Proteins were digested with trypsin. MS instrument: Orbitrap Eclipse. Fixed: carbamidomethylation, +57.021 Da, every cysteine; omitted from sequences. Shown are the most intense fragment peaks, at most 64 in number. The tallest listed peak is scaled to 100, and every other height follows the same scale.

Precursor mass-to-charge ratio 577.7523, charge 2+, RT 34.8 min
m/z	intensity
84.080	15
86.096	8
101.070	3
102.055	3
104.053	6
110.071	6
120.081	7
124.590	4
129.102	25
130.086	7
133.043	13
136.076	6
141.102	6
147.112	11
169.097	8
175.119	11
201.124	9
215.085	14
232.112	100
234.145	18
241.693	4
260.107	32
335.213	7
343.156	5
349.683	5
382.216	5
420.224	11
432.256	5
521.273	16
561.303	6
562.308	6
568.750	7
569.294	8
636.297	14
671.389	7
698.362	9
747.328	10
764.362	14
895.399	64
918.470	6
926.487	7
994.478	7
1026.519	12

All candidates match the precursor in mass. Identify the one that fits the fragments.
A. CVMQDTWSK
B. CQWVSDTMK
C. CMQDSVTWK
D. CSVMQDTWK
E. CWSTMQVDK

A: CVMQDTWSK.

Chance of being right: 99%
Peak labels: 147.112 (y1), 234.145 (y2), 420.224 (y3), 521.273 (y4), 636.297 (y5), 764.362 (y6), 895.399 (y7), 994.478 (y8), 260.107 (b2), 129.102 (y1-H2O), 130.086 (y1-NH3), 747.328 (y6-NH3), 133.043 (a1), 232.112 (a2), 568.750 (precursor-H2O++), 84.080 (imm K-NH3), 101.070 (imm Q), 104.053 (imm M)